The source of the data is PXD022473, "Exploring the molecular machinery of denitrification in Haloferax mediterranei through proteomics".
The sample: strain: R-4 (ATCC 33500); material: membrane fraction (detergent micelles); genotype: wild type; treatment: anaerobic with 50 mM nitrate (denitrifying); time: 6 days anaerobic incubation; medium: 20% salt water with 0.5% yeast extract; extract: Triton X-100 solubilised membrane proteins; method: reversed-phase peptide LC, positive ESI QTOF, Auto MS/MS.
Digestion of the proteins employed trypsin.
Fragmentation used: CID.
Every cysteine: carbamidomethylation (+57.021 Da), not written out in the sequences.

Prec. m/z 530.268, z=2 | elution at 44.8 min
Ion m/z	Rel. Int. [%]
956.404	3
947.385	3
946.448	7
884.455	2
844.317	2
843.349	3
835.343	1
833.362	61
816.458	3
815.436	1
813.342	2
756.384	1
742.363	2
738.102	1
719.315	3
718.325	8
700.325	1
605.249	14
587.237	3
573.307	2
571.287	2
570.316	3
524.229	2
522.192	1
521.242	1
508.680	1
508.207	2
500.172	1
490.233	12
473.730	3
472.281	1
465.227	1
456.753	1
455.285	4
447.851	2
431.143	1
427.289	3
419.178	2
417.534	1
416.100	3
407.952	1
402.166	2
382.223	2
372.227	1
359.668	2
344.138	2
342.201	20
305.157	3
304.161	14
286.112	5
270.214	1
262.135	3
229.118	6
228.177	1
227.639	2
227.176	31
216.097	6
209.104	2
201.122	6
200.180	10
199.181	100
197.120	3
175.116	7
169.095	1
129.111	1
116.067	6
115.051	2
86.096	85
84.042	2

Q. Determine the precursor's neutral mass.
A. 1058.521 Da, obtained as 2 × (m/z − 1.00728).

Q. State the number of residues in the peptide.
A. Residue count: 9.

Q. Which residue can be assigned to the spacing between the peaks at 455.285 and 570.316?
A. Subtraction gives 115.031, which matches the residue mass of aspartate (D) (115.027).

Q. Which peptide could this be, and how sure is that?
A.
  LIDLDADER (secure)

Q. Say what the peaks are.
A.
mz,ion
175.12,y1
304.16,y2
490.23,y4
605.25,y5
718.33,y6
359.67,y6 2+
833.36,y7
946.45,y8
473.73,y8 2+
227.18,b2
342.20,b3
455.29,b4
570.32,b5
756.38,b7
402.17,y3-NH3
587.24,y5-H2O
700.33,y6-H2O
199.18,a2
427.29,a4
201.12,int(ID-CO)
229.12,int(ID)
431.14,int(DADE)
86.10,L/I immonium
228.18,b2 isotope